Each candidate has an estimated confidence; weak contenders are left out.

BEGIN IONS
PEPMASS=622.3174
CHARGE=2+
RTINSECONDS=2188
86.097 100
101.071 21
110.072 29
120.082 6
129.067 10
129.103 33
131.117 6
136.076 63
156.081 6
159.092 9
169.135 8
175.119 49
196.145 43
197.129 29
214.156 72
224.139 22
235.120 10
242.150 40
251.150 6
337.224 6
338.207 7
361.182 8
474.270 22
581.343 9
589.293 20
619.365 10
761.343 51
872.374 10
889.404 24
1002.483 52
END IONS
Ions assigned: {"86.097": "L/I immonium", "101.071": "a1", "175.119": "y1", "214.156": "a2", "224.139": "b2-H2O", "242.150": "b2", "337.224": "b3-H2O", "338.207": "b3-NH3", "361.182": "y3", "474.270": "y4", "589.293": "y5", "761.343": "y7", "872.374": "y8-NH3", "889.404": "y8", "1002.483": "y9"}
Peptide call: QILQGDDIADR, 99%
Mods: none
Chemical formula: C51H86N16O20
Calculated mass: 1242.6204 Da
Cleavages seen: 7 of 10
Measured neutral mass: 1242.620 Da
Order taken from the database: Q1-I2, G5-D6, A9-D10

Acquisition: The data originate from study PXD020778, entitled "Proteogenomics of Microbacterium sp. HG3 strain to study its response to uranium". In terms of species, the sample is from Microbacterium sp. Conditions of this sample: strain: HG3. Protease used: trypsin. Spectrometer: Q Exactive HF.